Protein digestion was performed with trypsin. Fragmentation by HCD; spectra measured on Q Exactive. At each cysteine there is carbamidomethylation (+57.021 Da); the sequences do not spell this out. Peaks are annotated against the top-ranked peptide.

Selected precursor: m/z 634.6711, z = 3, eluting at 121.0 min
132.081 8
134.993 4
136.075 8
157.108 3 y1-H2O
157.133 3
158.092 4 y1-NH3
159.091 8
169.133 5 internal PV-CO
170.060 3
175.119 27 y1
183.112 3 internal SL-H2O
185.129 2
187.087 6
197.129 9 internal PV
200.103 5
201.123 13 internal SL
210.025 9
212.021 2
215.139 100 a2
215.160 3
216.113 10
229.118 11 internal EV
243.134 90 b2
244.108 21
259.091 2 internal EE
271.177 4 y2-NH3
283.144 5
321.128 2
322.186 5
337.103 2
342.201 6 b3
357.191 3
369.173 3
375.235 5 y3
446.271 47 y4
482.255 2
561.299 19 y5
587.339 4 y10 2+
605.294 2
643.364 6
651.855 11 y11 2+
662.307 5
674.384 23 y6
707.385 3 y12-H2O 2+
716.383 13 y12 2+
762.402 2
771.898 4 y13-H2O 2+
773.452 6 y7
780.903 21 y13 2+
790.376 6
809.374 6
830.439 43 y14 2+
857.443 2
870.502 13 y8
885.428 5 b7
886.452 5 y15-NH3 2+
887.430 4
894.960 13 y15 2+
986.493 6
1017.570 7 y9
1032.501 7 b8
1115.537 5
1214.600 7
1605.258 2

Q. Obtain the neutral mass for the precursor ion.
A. Using (m/z − 1.00728) × 3, the mass is 1900.991 Da.

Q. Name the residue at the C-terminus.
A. Arginine, written R.

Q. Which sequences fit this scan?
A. LEVEEERFPVLDASLR (high)

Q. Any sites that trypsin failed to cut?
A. It contains 1, located after R7.